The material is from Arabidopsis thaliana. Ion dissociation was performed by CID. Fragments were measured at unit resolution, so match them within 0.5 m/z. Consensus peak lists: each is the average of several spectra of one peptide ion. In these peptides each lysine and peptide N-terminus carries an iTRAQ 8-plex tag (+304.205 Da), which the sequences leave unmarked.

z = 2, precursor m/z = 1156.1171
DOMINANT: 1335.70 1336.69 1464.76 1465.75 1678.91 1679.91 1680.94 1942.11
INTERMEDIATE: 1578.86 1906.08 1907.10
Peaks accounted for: y12 at 1335.70, y12 13C at 1336.69, y13 at 1464.76, y13 13C at 1465.75, y15 at 1678.91, y15 13C at 1679.91, y17 at 1906.08, y17 13C at 1907.10
Call: TQVTIEYINESGAMVPVR 60%